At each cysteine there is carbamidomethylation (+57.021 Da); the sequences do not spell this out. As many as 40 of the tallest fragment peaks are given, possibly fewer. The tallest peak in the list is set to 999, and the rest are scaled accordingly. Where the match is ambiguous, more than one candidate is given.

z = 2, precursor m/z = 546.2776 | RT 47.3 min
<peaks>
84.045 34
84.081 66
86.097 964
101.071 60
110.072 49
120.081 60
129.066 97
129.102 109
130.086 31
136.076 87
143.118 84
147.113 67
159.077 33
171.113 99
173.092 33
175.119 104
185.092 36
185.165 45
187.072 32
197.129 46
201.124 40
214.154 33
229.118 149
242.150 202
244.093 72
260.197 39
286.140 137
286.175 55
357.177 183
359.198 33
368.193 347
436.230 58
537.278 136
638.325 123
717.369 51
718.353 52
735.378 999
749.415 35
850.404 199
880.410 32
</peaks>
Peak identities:
| m/z | ion |
|---|---|
| 175.119 | y1+ |
| 436.230 | y3+ |
| 537.278 | y4+ |
| 638.325 | y5+ |
| 735.378 | y6+ |
| 368.193 | y6++ |
| 850.404 | y7+ |
| 129.066 | b2+ |
| 242.150 | b3+ |
| 357.177 | b4+ |
| 717.369 | y6-H2O+ |
| 718.353 | y6-NH3+ |
| 101.071 | a2+ |
| 214.154 | a3+ |
| 143.118 | GL-CO internal |
| 171.113 | GL internal |
| 201.124 | LD-CO internal |
| 229.118 | LD internal |
| 286.140 | GLD internal |
| 86.097 | imm L/I |
| 120.081 | imm F |
First choice: AGLDPTTFNR
Confidence in the match: 99%
Other candidates: none found
Mods: none; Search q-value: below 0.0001; Observed mass: 1090.541 Da

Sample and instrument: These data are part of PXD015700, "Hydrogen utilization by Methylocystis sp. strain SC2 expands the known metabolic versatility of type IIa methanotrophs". Source species: Methylocystis hydrogenophila. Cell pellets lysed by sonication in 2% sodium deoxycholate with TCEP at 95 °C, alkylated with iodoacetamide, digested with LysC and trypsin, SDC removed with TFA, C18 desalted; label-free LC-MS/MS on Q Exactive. Recorded for this sample: strain: SC2; material: cells. Proteolytic enzyme: trypsin. Data were collected on Q Exactive.